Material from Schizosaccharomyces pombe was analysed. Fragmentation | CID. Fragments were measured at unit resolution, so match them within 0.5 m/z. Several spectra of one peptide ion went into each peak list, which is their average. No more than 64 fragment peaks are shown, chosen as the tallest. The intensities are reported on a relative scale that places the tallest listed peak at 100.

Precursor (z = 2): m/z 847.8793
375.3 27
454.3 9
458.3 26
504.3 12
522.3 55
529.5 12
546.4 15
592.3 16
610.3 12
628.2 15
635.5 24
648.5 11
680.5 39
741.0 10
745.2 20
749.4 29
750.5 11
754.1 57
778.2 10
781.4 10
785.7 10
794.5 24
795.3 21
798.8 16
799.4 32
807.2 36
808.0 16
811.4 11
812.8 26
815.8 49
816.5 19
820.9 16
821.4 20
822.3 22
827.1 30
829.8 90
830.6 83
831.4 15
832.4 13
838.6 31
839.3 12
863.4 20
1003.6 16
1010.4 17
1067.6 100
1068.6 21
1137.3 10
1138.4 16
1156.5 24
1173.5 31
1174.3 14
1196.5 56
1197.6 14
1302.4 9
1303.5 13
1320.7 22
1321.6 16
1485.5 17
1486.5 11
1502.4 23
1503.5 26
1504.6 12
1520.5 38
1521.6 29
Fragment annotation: 375.3 (y(3)), 522.3 (y(4)), 635.5 (y(5)), 749.4 (y(6)), 863.4 (y(7)), 1010.4 (y(8)), 1067.6 (y(9)), 1196.5 (y(10)), 680.5 (y(11)^2), 754.1 (y(12)^2), 628.2 (b(5)), 1173.5 (b(10)), 1320.7 (b(11)), 1520.5 (b(13)), 504.3 (y(4)-H2O), 610.3 (b(5)-H2O), 1156.5 (b(10)-NH3), 1302.4 (b(11)-H2O), 1303.5 (b(11)-NH3), 838.6 (precursor-H2O^2), 750.5 (y(6) iso1), 1068.6 (y(9) iso1), 1174.3 (b(10) iso1), 1197.6 (y(10) iso1), 1321.6 (b(11) iso1), 1521.6 (b(13) iso1)
Possible peptides:
1. STFYEGM(ox)NNIM(ox)TVR (very strong)
Chemical formula: C71H111N19O25S2
Calculated mass: 1693.7440 Da
Share of listed intensity explained: 47%
Bonds covered: 11 of 13
Order not fixed by the main ion series: S1-T2, T12-V13